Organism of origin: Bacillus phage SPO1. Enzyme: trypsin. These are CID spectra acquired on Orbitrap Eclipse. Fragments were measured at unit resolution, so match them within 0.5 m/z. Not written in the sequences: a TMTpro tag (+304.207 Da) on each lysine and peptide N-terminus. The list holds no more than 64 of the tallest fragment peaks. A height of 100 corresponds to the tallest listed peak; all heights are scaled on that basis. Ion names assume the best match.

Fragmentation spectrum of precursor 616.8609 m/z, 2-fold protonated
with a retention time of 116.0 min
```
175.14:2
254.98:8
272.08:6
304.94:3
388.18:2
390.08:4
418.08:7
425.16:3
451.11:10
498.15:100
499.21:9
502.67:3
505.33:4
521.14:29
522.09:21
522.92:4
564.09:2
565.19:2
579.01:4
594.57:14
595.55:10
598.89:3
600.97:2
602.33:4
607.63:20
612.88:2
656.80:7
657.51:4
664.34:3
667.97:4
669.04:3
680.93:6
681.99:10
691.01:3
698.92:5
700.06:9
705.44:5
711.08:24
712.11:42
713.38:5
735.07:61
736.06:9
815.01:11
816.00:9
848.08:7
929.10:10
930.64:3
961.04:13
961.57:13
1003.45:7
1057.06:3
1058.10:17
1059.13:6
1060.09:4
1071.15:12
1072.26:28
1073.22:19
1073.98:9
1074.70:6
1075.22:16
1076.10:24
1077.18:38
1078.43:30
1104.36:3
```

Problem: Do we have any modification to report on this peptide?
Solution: No reportable modification.

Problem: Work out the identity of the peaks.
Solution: [(272.08, "y2 +PR"), (498.15, "y4 +LL"), (815.01, "y7 +SDD"), (418.08, "b1 +L"), (735.07, "b4 +SDD"), (848.08, "b5 +L"), (961.57, "b6 +L"), (254.98, "y2-NH3"), (711.08, "y6-NH3"), (602.33, "b3-H2O"), (390.08, "a1"), (607.63, "prec-H2O 2+"), (499.21, "y4 isotope"), (736.06, "b4 isotope")]

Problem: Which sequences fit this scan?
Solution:
#1 LSDDLLPR, very strong, 98%

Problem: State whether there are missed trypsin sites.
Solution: Missed cleavages: none.

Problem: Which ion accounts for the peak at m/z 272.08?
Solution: That peak, m/z 272.08, is y2: the last 2 residues (PR), charge 1+.